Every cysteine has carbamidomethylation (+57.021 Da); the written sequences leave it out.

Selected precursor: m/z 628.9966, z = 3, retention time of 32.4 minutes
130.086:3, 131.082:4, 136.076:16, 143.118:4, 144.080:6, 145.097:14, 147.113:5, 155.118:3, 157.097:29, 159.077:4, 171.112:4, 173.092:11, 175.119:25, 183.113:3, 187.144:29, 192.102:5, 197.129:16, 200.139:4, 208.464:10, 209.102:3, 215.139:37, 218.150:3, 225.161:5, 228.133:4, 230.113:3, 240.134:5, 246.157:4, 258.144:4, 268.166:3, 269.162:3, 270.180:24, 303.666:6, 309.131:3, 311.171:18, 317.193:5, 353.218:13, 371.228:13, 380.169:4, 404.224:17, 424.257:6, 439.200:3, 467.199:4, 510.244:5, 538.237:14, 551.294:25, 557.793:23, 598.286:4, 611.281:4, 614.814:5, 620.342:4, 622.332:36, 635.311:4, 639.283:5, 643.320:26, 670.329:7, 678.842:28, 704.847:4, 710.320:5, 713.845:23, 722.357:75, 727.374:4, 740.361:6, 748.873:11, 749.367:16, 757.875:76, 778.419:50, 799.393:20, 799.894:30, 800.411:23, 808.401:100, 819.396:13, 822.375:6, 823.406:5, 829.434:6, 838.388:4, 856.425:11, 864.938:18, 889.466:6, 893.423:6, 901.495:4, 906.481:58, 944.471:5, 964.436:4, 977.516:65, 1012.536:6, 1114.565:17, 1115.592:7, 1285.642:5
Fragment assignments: y1 175.119, y2 246.157, y3 317.193, y4 404.224, y5 551.294, y6 622.332, y8 778.419, y9 906.481, y10 977.516, y11 1114.565, y11^2 557.793, y12^2 614.814, y13 1285.642, y13^2 643.320, y14^2 678.842, y15^2 722.357, y16^2 757.875, y17^2 808.401, y18^2 864.938, b2 157.097, b3 270.180, b4 371.228, y14-NH3^2 670.329, y15-NH3^2 713.845, y16-H2O^2 748.873, y16-NH3^2 749.367, y17-H2O^2 799.393, y17-NH3^2 799.894, y18-NH3^2 856.425, b4-H2O 353.218, b5-H2O 424.257, internal AS-CO 131.082, internal VA-CO 143.118, internal TA-CO 145.097, internal AS 159.077, internal VA 171.112, internal TA 173.092, internal IT-CO 187.144, internal IT-H2O 197.129, internal HA 209.102, internal IT 215.139, internal GVA 228.133, internal ASA 230.113, internal GNH 309.131, internal AGNH 380.169
First choice: GVITASAGNHAQGVAFSAAR, probability 99%
Modifications: none | Elemental formula: C80H129N27O26 | Mass error: +4.1 ppm | Matched intensity: 79% | Backbone bonds with an ion: 17 of 19 | Measured neutral mass: 1883.968 Da | Order taken from the database: G1-V2, G13-V14

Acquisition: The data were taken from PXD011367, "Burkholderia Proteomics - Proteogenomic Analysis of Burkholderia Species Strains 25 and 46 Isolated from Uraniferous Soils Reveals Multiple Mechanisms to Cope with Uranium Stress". The sample is from Burkholderia sp. H5.7(2011). Sample details: strain: SRS-46; genome: SAMN08567954; material: cells; treatment: uranyl nitrate; dose: 1000 µM uranium; time: 1 day; medium: 4 M medium with 0.04% yeast extract. Peptides were generated by digestion with trypsin. Instrument | Q Exactive.